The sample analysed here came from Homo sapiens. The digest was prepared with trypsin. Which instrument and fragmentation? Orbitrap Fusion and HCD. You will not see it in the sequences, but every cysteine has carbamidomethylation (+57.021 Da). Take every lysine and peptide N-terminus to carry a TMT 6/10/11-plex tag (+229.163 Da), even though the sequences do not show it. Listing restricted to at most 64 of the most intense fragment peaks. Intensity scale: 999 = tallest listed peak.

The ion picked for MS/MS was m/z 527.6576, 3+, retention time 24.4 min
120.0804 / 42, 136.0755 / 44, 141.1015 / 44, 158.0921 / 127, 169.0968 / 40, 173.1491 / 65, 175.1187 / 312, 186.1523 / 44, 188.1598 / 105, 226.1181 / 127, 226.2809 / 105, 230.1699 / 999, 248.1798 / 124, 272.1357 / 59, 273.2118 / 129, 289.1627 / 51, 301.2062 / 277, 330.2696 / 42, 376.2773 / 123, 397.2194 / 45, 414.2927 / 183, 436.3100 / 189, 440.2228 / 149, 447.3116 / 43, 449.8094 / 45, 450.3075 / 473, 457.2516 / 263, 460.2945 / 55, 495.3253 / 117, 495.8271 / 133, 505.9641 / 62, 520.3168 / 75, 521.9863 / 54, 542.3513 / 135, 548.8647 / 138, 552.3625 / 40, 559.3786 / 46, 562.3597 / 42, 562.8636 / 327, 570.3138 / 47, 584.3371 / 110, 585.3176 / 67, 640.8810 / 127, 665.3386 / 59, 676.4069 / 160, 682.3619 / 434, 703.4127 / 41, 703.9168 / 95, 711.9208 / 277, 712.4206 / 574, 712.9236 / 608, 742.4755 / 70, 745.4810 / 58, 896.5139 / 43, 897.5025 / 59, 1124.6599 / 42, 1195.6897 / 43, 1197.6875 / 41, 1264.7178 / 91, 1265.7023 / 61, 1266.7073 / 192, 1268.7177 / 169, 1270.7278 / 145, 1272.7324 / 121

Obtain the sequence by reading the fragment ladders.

The precursor, m/z 527.6576 with charge state 3+, has neutral mass 1579.951 Da.

y ladder, starting at 19.018 for water plus a proton, read from the C-terminus:
y1 175.1187: +156.1009 = R
y? 289.1627: +114.0440 = tentatively N, or G + G
y? 457.2516: +168.0889 = a gap that may be A + P (this step gives no order)
y? 585.3176: +128.0660 = Q
y? 682.3619: +97.0443 = P
Between the last y ion and the whole peptide (MH+): 898.60 = residues not identified by this step

From the N-terminus, the b series, with one proton (1.007) as its origin:
b1 301.2062: +300.1989 = A with the terminal +229.16
b2 414.2927: +113.0865 = L/I
b3 542.3513: +128.0586 = Q

Between the cleavages of b 542.3513 and y 682.3619, by the precursor mass: 357.25 = K(+229.16)

These steps get as far as ALQKPQ<168.0889><114.0440>R, leaving the gaps open. Each L may be isoleucine.

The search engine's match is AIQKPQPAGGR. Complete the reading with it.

168.0889 Da is PA, whose residues add up to 168.090.
114.0440 Da is GG, whose residues add up to 114.043.
Peptide mass: 1579.956 Da (calculated).

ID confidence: high
Peaks accounted for:
158.0921 → y1-NH3
175.1187 → y1
226.1181 → internal PAG
230.1699 → tag ion
272.1357 → y3-NH3
273.2118 → a1
289.1627 → y3
301.2062 → b1
414.2927 → b2
440.2228 → y5-NH3
450.3075 → b4^2
457.2516 → y5
520.3168 → y8^2
521.9863 → precursor-NH3^3
542.3513 → b3
562.8636 → b6^2
584.3371 → y9^2
585.3176 → y6
640.8810 → y10^2
665.3386 → y7-NH3
682.3619 → y7
703.9168 → b10^2